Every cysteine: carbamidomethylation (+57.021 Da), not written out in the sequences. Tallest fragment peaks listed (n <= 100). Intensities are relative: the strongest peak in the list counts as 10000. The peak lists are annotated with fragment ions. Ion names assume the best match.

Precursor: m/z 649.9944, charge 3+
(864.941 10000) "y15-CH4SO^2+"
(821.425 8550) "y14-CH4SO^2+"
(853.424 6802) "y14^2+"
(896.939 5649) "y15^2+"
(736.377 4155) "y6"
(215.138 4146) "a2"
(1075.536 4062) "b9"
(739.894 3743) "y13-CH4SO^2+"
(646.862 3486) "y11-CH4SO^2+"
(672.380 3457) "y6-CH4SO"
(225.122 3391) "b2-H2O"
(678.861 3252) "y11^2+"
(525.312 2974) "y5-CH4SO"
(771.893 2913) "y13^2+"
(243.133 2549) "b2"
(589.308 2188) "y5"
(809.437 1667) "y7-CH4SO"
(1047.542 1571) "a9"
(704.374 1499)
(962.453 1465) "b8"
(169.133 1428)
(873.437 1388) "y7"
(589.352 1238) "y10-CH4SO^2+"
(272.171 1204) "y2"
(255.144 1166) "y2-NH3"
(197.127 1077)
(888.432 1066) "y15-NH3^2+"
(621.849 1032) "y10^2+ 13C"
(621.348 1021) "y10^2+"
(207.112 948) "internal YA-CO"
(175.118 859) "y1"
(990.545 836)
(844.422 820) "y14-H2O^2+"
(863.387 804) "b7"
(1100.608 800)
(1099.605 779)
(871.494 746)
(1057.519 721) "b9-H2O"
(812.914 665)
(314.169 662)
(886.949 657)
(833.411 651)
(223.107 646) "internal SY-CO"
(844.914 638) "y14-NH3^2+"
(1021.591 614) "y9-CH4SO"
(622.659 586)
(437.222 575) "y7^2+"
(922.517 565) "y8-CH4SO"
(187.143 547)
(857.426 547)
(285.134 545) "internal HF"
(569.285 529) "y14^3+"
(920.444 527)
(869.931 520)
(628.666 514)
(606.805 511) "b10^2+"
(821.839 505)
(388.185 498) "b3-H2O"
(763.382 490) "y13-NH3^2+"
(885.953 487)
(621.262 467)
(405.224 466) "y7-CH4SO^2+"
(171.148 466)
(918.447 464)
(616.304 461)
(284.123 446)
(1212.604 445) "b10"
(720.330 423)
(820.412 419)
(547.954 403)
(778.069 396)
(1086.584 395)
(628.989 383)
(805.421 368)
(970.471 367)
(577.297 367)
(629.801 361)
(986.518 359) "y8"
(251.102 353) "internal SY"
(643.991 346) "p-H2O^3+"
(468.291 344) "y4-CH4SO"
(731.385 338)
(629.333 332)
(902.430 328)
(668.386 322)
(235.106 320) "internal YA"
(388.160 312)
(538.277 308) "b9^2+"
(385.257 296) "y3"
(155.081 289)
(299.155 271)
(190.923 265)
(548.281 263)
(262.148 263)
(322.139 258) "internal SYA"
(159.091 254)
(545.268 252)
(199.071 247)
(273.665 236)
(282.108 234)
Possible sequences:
- [Acetyl]-LSYADDRVIHFGM[Oxidation]IPR (fairly high)
PTMs: acetylation on the N-terminus and oxidation on M13; Chemical formula: C87H134N24O25S; Monoisotopic mass: 1946.9673 Da; Error: -3.0 ppm; Matched intensity: 80%; From protein: Mg-chelatase subunit ChlI-like protein (Fjoh_4336, A5FBS5); Location: 160-175; Organism: Flavobacterium johnsoniae; Measured neutral mass: 1946.961 Da; Stretches of unproven order: A4-D5, G12-M13

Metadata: In terms of species, the sample is from Flavobacterium johnsoniae UW101. Sample conditions: strain: UW101; extract: SDS-PAGE gel bands, trypsin digest. Proteins were proteolysed with trypsin. For these measurements the instrument was Orbitrap Fusion Lumos.